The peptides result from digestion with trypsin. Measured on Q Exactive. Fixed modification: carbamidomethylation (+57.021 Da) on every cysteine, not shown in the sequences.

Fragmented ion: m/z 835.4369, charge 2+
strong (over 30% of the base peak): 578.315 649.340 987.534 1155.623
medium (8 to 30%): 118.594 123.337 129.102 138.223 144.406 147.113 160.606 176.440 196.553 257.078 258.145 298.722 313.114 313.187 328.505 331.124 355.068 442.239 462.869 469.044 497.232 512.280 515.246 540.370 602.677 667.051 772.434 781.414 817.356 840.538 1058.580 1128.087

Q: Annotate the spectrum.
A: [(129.10, "y1-H2O"), (147.11, "y1"), (258.15, "y2-H2O"), (313.11, "int QSD-H2O"), (313.19, "b3"), (331.12, "int QSD"), (497.23, "b5-H2O"), (512.28, "y4"), (515.25, "b5"), (578.32, "y10²⁺"), (649.34, "y5"), (987.53, "y8"), (1058.58, "y9"), (1155.62, "y10")]

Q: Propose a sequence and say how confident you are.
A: LAQSDPAPLQHHVEK (very strong)

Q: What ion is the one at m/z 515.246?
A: m/z 515.246: b5, the first 5 residues (LAQSD), charge 1+.

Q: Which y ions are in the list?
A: y1, y4, y5, y8, y9 and y10.

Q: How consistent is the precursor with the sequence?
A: theoretical_mz=835.4365; error=+0.5 ppm.

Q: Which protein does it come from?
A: Transketolase (TKT, A0A671VZ43), residues 187 to 201.